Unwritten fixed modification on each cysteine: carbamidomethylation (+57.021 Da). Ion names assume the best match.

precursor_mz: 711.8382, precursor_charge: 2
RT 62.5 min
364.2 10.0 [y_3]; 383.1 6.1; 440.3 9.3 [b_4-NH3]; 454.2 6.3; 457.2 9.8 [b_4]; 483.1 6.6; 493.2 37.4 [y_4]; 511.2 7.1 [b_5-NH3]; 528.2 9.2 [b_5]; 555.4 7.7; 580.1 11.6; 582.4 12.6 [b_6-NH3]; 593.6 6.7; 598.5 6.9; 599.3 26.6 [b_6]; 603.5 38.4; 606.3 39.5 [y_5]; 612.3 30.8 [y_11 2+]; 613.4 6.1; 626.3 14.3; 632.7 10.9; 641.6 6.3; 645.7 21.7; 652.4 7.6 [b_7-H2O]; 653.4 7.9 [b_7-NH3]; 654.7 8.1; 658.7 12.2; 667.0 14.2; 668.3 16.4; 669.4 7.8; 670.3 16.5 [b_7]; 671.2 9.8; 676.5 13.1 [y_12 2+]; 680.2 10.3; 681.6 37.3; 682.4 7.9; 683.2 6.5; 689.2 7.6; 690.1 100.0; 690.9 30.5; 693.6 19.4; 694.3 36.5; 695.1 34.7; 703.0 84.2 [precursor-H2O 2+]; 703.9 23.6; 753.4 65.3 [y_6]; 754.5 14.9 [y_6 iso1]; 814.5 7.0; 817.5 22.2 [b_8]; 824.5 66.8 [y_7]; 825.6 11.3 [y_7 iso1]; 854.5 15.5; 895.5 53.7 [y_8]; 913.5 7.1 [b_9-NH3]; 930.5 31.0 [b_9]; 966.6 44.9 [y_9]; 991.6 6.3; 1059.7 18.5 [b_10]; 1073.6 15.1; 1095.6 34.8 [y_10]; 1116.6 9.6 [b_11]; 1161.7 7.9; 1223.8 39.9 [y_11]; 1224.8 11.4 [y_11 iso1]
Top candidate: AQQEAAAFLEGCK - 99%
PTMs: only the fixed ones
Formula: C60H95N17O21S
Cleavages seen: 11 of 12
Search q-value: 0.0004
From protein: Sirohydrochlorin ferrochelatase (sirB, O34632)
Residues: 17-29
Precursor neutral mass: 1421.662 Da
Order not fixed by the main ion series: C12-K13

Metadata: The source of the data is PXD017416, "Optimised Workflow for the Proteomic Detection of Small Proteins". The material is from Bacillus subtilis subsp. subtilis str. 168. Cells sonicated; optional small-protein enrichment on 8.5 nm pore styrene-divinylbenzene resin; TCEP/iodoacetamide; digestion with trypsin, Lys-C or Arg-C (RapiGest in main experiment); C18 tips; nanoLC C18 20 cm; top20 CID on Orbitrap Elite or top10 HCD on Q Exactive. Sample details: strain: 168 trp+; material: cells; extract: Lys-C digest; method: LTQ Orbitrap Elite, CID. Enzyme: trypsin. Tandem mass spectra were obtained by CID. Fragment masses are of low resolution, good to about 0.5 m/z.